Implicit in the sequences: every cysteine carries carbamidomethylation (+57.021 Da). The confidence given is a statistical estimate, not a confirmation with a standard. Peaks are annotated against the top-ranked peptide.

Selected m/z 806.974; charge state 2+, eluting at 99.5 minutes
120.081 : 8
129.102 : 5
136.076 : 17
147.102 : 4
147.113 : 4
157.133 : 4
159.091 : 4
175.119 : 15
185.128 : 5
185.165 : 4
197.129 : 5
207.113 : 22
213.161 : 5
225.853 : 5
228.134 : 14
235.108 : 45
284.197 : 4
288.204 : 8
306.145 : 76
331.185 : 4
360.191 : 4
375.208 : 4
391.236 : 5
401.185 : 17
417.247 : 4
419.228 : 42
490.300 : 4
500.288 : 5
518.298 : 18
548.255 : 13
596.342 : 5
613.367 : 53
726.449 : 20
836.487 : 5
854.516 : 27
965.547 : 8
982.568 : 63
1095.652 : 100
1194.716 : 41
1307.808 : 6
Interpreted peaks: immonium F (120.081) | internal AL-CO (157.133) | y1 (175.119) | internal AL (185.128) | internal LV-CO (185.165) | internal PV (197.129) | a2 (207.113) | internal LV (213.161) | b2 (235.108) | internal ALV (284.197) | y2 (288.204) | b3 (306.145) | a4 (391.236) | y3 (417.247) | b4 (419.228) | a5 (490.300) | b5-H2O (500.288) | b5 (518.298) | y5-NH3 (596.342) | y5 (613.367) | y6 (726.449) | y7 (854.516) | y8-NH3 (965.547) | y8 (982.568) | y9 (1095.652) | y10 (1194.716) | y11 (1307.808)
Top candidate: SFALVIQQLPVELR (confidence 99%)
Modifications: none | Chemical formula: C75H125N19O20 | Calculated mass: 1611.9348 Da | Intensity explained: 86% | Cleavages seen: 11 of 13 | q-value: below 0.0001 | Precursor neutral mass: 1611.933 Da | Order not shown by the fragments: S1-F2, P10-V11

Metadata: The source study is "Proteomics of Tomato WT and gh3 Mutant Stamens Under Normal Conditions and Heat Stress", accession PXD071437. Source organism: Solanum lycopersicum. Experimental condition: strain: Micro-Tom; material: stamens from 10 mm floral buds. Digested with trypsin. The measurements were made on Q Exactive.